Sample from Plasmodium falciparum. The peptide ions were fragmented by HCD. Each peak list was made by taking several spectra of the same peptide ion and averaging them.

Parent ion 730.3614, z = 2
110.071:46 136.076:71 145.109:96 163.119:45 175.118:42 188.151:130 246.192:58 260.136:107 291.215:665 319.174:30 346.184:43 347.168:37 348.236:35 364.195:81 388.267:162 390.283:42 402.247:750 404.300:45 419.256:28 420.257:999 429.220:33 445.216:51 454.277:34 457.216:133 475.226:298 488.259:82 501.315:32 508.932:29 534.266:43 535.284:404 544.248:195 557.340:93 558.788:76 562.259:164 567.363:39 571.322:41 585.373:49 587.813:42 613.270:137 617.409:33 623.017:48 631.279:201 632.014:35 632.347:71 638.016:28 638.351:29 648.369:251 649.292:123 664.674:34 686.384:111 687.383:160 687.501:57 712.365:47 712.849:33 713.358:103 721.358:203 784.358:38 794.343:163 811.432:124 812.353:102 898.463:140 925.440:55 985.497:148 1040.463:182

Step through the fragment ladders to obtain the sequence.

The precursor at m/z 730.3614, charge 2+, has a neutral mass of 1458.708 Da.

y series, C-terminal residue first, counted from water plus a proton (19.018):
y1 291.215: +272.197 = K(+144.10)
y2 420.257: +129.042 = E
y3 535.284: +115.027 = D
y4 648.369: +113.085 = L/I
y5 811.432: +163.063 = Y
y6 898.463: +87.031 = S
y7 985.497: +87.034 = S
Taking the last y ion from MH+ leaves 474.22 = an open gap

b fragments, read from the N-terminus, starting with one proton (1.007):
b1 260.136: +259.129 = D with the terminal +144.10
b2 347.168: +87.032 = S
b3 475.226: +128.058 = Q
b4 562.259: +87.033 = S
b5 649.292: +87.033 = S
b6 812.353: +163.061 = Y
b7 925.440: +113.087 = L/I
b8 1040.463: +115.023 = D
Step from the last b ion to MH+ less water: 401.24 = a gap that could be E + K(+144.10)

With a calculated mass of 1458.708 Da, [iTRAQ4plex]-DSQSSYIDEK[iTRAQ4plex] is the matched peptide. The masses do not tell L from I, so that choice is not read from the ladders.

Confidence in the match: confident
Peak labels: 136.076 imm Y, 145.109 cleaved tag, 260.136 b1, 291.215 y1, 319.174 a2, 347.168 b2, 402.247 y2-H2O, 420.257 y2, 457.216 b3-H2O, 475.226 b3, 534.266 a4, 535.284 y3, 544.248 b4-H2O, 562.259 b4, 631.279 b5-H2O, 648.369 y4, 649.292 b5, 721.358 precursor-H2O^2+, 784.358 a6, 794.343 b6-H2O, 811.432 y5, 812.353 b6, 898.463 y6, 925.440 b7, 985.497 y7, 1040.463 b8